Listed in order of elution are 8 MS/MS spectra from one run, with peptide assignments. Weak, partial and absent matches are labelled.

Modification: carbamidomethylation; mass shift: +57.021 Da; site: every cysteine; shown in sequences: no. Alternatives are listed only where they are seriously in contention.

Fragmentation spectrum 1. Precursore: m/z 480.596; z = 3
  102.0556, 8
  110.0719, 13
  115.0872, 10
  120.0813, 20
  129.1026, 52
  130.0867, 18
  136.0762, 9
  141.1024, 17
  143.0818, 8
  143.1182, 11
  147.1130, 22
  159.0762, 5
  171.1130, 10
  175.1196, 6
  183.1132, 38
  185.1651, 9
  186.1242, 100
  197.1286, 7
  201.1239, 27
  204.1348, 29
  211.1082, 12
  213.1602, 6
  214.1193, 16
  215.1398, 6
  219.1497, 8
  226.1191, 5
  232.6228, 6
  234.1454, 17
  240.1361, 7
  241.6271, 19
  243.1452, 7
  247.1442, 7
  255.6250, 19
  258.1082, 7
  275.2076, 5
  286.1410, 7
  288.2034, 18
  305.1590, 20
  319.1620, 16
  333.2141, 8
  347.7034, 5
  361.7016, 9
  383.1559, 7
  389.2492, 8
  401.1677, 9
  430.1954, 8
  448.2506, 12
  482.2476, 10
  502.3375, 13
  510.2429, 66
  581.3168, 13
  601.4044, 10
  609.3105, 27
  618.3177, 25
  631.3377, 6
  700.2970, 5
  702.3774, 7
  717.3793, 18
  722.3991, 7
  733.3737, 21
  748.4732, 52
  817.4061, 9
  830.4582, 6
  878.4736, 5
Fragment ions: 147.1130 is y1, 204.1348 is y2, 319.1620 is y3, 717.3793 is y7, 830.4582 is y8, 510.2429 is b4, 255.6250 is b4++, 609.3105 is b5, 305.1590 is b5++, 722.3991 is b6, 361.7016 is b6++, 129.1026 is y1-H2O, 130.0867 is y1-NH3, 186.1242 is y2-H2O, 430.1954 is y4-H2O, 102.0556 is a1, 482.2476 is a4, 581.3168 is a5, 110.0719 is immonium H
Interpretation: ERSHVLVGLEDGK isolated at M+1
Estimated probability: 98%
Next best: none close
PTMs: none | Elemental formula: C61H103N19O21 | Explained intensity: 46% | Residues whose order the peaks leave open: E1-H4, V7-E10

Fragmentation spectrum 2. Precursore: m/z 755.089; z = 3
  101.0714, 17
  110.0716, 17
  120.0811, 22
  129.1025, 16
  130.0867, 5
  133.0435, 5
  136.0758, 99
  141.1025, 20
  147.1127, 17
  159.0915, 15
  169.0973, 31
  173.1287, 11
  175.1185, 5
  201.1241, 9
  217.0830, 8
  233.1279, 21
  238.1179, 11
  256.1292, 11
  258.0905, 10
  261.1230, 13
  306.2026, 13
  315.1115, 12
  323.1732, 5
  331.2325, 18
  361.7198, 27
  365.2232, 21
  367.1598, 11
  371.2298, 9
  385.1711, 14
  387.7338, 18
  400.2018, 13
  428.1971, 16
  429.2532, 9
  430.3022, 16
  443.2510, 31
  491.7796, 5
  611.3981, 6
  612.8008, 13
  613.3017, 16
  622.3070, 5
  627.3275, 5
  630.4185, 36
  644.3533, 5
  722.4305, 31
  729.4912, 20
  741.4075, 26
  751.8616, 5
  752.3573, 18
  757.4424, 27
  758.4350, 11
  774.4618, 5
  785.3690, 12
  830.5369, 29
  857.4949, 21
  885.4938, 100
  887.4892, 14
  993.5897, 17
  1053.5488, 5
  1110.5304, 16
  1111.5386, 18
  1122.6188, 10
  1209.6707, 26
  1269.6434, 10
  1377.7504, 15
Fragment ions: 147.1127 is y1, 331.2325 is y3, 430.3022 is y4, 630.4185 is y6, 729.4912 is y7, 830.5369 is y8, 993.5897 is y9, 1122.6188 is y10, 1209.6707 is y11, 1377.7504 is y13, 261.1230 is b2, 644.3533 is b5, 757.4424 is b6, 885.4938 is b7, 443.2510 is b7++, 491.7796 is b8++, 1269.6434 is b11, 129.1025 is y1-H2O, 130.0867 is y1-NH3, 627.3275 is b5-NH3, 233.1279 is a2, 857.4949 is a7, 141.1025 is internal PA-CO, 169.0973 is internal PA, 173.1287 is internal TV-CO, 201.1241 is internal TV, 217.0830 is internal SE, 238.1179 is internal PAS-H2O, 256.1292 is internal PAS, 371.2298 is internal SLVA, 385.1711 is internal PASE, 722.4305 is internal PLRNLQ, 101.0714 is immonium Q, 136.0758 is immonium Y
Interpretation: YPLRNLQPASEYTVSLVAIK isolated at M+1
Estimated probability: 99%
Next best: none close
PTMs: none | Elemental formula: C104H168N26O30 | Explained intensity: 65% | Protein's organism: Homo sapiens | Residues whose order the peaks leave open: Y1-P2, L3-N5, S15-L16, A18-I19

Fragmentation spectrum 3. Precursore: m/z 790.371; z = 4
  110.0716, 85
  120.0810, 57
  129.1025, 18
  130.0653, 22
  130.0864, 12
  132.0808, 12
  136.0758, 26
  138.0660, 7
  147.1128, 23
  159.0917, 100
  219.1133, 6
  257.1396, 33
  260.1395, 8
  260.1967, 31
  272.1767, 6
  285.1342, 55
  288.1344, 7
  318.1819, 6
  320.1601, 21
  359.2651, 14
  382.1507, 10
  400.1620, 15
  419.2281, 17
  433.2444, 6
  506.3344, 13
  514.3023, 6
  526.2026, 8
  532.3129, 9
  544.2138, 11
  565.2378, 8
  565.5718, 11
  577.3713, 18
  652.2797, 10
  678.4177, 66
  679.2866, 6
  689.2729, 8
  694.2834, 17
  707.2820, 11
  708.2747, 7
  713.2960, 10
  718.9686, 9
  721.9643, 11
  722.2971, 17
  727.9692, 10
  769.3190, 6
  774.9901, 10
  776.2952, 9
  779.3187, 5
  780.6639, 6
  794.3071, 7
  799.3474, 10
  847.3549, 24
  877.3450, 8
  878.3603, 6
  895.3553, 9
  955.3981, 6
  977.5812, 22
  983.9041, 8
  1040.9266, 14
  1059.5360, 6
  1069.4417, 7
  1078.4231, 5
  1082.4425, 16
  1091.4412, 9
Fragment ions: 147.1128 is y1, 260.1967 is y2, 359.2651 is y3, 506.3344 is y4, 577.3713 is y5, 678.4177 is y6, 977.5812 is y8, 285.1342 is b2, 400.1620 is b3, 544.2138 is b5, 707.2820 is b6, 794.3071 is b7, 895.3553 is b8, 847.3549 is b15++, 565.2378 is b15+++, 955.3981 is b17++, 983.9041 is b18++, 1040.9266 is b19++, 694.2834 is b19+++, 1091.4412 is b20++, 727.9692 is b20+++, 129.1025 is y1-H2O, 130.0864 is y1-NH3, 382.1507 is b3-H2O, 526.2026 is b5-H2O, 689.2729 is b6-H2O, 776.2952 is b7-H2O, 877.3450 is b8-H2O, 1082.4425 is b20-H2O++, 257.1396 is a2, 679.2866 is a6, 219.1133 is internal AF, 260.1395 is internal TW-CO, 288.1344 is internal TW, 318.1819 is internal AFV, 320.1601 is internal TAF, 419.2281 is internal TAFV, 433.2444 is internal LTAF, 110.0716 is immonium H, 120.0810 is immonium F, 136.0758 is immonium Y, 159.0917 is immonium W, 565.5718 is b15+++ iso1
Interpretation: HFDGSYSTFGEHRGN(+0.98)SEGNTWLTAFVLK
Estimated probability: 90%
Next best: none close
PTMs: deamidation on N15 | Elemental formula: C142H200N38O45 | Explained intensity: 82% | Protein's organism: Bos taurus | Residues whose order the peaks leave open: H1-F2, G4-S5, F9-N15, S16-E17, W21-L22

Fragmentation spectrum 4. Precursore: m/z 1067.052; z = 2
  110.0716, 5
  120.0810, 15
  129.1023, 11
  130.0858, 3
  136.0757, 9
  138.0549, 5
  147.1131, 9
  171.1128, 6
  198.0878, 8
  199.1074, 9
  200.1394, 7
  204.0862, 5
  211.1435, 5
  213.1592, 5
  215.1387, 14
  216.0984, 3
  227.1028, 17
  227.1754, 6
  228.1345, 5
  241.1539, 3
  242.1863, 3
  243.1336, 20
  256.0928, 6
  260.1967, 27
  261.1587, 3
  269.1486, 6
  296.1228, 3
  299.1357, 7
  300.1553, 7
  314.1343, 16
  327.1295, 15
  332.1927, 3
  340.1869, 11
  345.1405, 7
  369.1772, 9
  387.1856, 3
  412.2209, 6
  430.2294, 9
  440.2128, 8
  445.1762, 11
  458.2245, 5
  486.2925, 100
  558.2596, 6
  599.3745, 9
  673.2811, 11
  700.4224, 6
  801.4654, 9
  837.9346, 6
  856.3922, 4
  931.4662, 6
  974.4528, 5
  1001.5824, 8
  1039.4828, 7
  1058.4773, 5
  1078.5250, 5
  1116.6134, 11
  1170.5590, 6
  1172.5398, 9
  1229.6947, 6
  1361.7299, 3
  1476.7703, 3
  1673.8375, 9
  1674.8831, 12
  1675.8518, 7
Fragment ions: 147.1131 is y1, 260.1967 is y2, 486.2925 is y4, 599.3745 is y5, 700.4224 is y6, 801.4654 is y7, 1001.5824 is y9, 1116.6134 is y10, 1229.6947 is y11, 1675.8518 is y15, 242.1863 is b2, 129.1023 is y1-H2O, 130.0858 is y1-NH3, 198.0878 is internal GSA-H2O, 216.0984 is internal GSA, 340.1869 is internal IPE
Interpretation: LKGSAPSDM(+15.99)LDSLTTIPELK isolated at M+1
Estimated probability: 90%
Next best: none close
PTMs: oxidation on M9 | Elemental formula: C92H158N22O33S | Explained intensity: 40% | Protein's organism: Mus musculus | Residues whose order the peaks leave open: L1-K2, G3-A5, P6-M9, S12-L13, P17-E18

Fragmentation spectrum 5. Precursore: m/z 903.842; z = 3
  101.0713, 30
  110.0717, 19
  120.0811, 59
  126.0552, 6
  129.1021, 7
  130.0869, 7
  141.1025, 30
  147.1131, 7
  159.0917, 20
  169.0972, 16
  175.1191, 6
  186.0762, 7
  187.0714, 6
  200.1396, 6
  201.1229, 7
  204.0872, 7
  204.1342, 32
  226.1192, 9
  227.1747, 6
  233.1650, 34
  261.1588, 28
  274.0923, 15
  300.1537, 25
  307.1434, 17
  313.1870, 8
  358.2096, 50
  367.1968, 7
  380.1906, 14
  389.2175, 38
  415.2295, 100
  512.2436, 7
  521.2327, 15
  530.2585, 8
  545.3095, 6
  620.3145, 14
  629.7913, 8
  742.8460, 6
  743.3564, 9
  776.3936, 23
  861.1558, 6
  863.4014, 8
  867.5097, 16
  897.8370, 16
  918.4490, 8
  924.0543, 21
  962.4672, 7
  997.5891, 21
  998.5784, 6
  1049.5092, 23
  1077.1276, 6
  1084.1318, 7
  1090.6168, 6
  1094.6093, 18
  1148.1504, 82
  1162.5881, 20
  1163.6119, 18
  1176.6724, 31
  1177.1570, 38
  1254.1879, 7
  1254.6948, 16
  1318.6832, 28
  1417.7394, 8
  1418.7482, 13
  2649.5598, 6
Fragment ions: no assignments
Interpretation: none found

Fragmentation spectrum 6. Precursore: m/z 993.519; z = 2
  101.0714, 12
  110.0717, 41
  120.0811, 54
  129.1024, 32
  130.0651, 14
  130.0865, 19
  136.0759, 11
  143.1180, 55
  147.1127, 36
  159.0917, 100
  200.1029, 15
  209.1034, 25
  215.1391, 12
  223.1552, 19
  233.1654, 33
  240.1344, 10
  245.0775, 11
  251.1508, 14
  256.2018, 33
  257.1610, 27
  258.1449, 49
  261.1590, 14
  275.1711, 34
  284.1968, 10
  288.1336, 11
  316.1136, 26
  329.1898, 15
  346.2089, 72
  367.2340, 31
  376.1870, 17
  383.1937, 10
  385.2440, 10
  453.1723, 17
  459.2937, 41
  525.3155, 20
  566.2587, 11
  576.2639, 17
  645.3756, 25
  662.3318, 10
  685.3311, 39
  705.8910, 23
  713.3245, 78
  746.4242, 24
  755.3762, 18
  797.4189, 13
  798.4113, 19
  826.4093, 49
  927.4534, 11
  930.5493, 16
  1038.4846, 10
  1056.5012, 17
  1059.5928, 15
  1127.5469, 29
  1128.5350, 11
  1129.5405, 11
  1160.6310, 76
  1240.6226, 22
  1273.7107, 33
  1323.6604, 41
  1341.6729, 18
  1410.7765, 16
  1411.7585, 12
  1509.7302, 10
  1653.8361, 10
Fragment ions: 147.1127 is y1, 275.1711 is y2, 346.2089 is y3, 459.2937 is y4, 645.3756 is y5, 746.4242 is y6, 930.5493 is y8, 1059.5928 is y9, 1160.6310 is y10, 1273.7107 is y11, 1410.7765 is y12, 705.8910 is y12++, 261.1590 is b2, 376.1870 is b3, 576.2639 is b5, 713.3245 is b6, 826.4093 is b7, 927.4534 is b8, 1056.5012 is b9, 1127.5469 is b10, 1240.6226 is b11, 1341.6729 is b12, 129.1024 is y1-H2O, 130.0865 is y1-NH3, 257.1610 is y2-H2O, 258.1449 is y2-NH3, 797.4189 is y14-NH3++, 1038.4846 is b9-H2O, 1323.6604 is b12-H2O, 662.3318 is b12-H2O++, 1509.7302 is b13-H2O, 755.3762 is b13-H2O++, 233.1654 is a2, 685.3311 is a6, 798.4113 is a7, 200.1029 is internal AQ, 209.1034 is internal AH, 215.1391 is internal IT, 223.1552 is internal HI-CO, 245.0775 is internal DE, 251.1508 is internal HI, 288.1336 is internal TW, 316.1136 is internal DEA, 453.1723 is internal DEAH, 101.0714 is immonium Q, 110.0717 is immonium H, 120.0811 is immonium F, 159.0917 is immonium W
Interpretation: FIDEAHITEALTWLAQK
Estimated probability: 99%
Next best: none close
PTMs: none | Elemental formula: C92H140N22O27 | Explained intensity: 83% | Protein's organism: Bos taurus | Residues whose order the peaks leave open: F1-I2, E4-A5

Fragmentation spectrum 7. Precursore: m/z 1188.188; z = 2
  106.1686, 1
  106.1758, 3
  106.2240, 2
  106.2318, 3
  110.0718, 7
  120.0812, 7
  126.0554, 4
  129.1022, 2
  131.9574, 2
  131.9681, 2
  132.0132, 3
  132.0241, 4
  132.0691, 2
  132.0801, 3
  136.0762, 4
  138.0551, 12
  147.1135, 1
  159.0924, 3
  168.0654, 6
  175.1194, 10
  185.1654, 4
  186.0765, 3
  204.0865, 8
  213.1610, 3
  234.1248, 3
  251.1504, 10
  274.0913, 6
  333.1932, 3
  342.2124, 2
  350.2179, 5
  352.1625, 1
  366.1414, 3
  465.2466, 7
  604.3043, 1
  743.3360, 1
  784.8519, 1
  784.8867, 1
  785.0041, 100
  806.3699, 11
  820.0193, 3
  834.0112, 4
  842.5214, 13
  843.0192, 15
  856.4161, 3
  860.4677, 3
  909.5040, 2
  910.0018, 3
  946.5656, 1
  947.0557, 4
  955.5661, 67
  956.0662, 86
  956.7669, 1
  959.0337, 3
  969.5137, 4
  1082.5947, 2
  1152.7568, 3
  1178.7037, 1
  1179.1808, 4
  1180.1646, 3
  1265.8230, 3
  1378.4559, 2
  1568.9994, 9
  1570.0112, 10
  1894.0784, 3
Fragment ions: 175.1194 is y1, 1152.7568 is y11, 1265.8230 is y12, 1568.9994 is y14, 785.0041 is y14++, 842.5214 is y15++, 955.5661 is y17++, 251.1504 is b2, 350.2179 is b3, 465.2466 is b4, 806.3699 is b7, 909.5040 is b16++, 959.0337 is b17++, 342.2124 is y3-NH3, 834.0112 is y15-NH3++, 946.5656 is y17-H2O++, 947.0557 is y17-NH3++, 1179.1808 is prec-NH3++, 185.1654 is internal VL-CO, 213.1610 is internal VL, 352.1625 is internal HVD, 110.0718 is immonium H, 120.0812 is immonium F, 843.0192 is y15++ iso1, 910.0018 is b16++ iso1, 956.0662 is y17++ iso1, 1570.0112 is y14 iso1
Interpretation: LHVDPEN(+0.98)FRLLGNVLVVVLAR isolated at M+1
Estimated probability: 70%
Next best: none close

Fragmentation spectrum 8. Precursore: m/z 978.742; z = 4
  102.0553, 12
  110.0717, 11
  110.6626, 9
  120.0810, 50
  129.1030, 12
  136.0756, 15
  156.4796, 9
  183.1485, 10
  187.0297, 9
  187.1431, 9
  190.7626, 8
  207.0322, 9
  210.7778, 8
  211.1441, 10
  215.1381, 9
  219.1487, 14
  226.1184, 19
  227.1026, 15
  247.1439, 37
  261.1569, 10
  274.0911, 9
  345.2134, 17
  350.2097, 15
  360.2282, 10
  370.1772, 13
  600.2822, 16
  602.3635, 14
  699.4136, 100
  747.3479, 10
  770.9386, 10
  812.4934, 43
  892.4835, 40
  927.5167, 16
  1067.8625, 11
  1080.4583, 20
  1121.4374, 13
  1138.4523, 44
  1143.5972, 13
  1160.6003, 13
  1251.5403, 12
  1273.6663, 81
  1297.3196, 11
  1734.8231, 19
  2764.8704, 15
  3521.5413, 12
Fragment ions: 602.3635 is y5, 699.4136 is y6, 350.2097 is y6++, 812.4934 is y7, 927.5167 is y8, 1143.5972 is y10, 1273.6663 is y22++, 247.1439 is b2, 360.2282 is b3, 1138.4523 is b9, 1251.5403 is b10, 1121.4374 is b9-NH3, 219.1487 is a2, 183.1485 is internal IP-CO, 211.1441 is internal IP, 227.1026 is internal PE, 261.1569 is internal FI, 102.0553 is immonium E, 120.0810 is immonium F, 136.0756 is immonium Y
Interpretation: VFIMDNCEELIPEYLNFIRGVVDSEDLPLNISR isolated at M+2
Estimated probability: 90%
Next best: none close
PTMs: only the fixed ones | Elemental formula: C174H273N43O55S2 | Explained intensity: 62% | Residues whose order the peaks leave open: V1-F2, M4-E9, P12-D23, S24-E25, L29-R33

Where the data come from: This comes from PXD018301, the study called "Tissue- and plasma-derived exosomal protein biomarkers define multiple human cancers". Species listed for the study: Homo sapiens and Mus musculus. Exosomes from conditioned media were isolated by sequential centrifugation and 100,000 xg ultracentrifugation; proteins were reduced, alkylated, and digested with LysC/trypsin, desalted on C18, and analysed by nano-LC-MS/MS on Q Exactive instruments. Experimental condition: material: exosomes from cell culture supernatant; extract: sequential ultracentrifugation, tryptic digest. The proteins underwent trypsin digestion. How were the ions fragmented? By HCD.